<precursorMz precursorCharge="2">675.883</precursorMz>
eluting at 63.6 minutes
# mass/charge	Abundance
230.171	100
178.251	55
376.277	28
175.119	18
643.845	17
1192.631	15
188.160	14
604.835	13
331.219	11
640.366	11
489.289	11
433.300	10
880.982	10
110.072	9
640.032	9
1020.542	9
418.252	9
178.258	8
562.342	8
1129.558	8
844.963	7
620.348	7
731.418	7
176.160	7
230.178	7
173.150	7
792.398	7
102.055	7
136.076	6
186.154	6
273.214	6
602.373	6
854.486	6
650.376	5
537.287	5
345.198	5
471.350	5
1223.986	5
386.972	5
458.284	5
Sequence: [+229.1629]-TSALEEDK[+229.1629]
Est. probability: 99%
Alternative assignments: n/a
Modifications: a TMT 6/10/11-plex tag on the N-terminus and a TMT 6/10/11-plex tag on K8
Calculated monoisotopic mass: 1349.7444 Da
Matched intensity: 39%
Cleavages seen: 6 of 7
Source protein: Multifunctional fusion protein (secD, B8FQU8)
Order taken from the database: E6-D7
Identified fragments: 102.06 is imm. E, 230.17 is cleaved tag, 331.22 is b(1), 376.28 is y(1), 418.25 is b(2), 489.29 is b(3), 602.37 is b(4), 620.35 is y(3), 731.42 is b(5), 1020.54 is y(7)

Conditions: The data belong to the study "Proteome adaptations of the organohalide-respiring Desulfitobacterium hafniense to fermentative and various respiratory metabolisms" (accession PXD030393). Organism(s): Desulfitobacterium hafniense DCB-2. The peptides come from proteins digested with trypsin. Instrument: Orbitrap Fusion Lumos, HCD.